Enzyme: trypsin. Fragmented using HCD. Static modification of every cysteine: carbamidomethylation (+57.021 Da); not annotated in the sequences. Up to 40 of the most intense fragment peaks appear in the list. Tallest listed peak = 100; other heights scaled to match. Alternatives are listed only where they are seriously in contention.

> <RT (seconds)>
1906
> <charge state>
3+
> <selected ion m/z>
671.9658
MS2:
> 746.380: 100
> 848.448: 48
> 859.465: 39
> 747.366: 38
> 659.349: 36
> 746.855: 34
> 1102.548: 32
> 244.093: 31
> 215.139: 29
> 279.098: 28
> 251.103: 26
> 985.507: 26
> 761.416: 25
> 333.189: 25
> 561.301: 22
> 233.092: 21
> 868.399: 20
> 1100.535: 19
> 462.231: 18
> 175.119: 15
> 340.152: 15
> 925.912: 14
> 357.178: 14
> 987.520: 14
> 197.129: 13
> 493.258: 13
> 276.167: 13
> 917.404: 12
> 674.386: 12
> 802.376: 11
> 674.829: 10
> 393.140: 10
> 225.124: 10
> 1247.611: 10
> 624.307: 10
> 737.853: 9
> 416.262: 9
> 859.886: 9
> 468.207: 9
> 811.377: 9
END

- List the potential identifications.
  YDNEGSTFDHSSIVEGTR
Reliability: 0.99

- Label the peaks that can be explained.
  y1 175.119
internal-NE 244.093
a2 251.103
y2 276.167
b2 279.098
y3 333.189
b3 393.140
y4 462.231
y9++ 493.258
y5 561.301
y11++ 624.307
y6 674.386
y12++ 674.829
y14-H2O++ 737.853
y14++ 746.855
y7 761.416
y15-H2O++ 802.376
y15++ 811.377
y8 848.448
y16-NH3++ 859.886
y16++ 868.399
y17-NH3++ 917.404
y17++ 925.912
y9 985.507
y10 1100.535
y11 1247.611

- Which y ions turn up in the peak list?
  y1, y2, y3, y4, y5, y6, y7, y8, y9, y10, y11, y12, y14, y15, y16 and y17.

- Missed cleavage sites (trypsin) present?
  There are none.

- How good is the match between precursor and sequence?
  Calc. m/z 671.9643, error +2.2 ppm.

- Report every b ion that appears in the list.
  b2 and b3.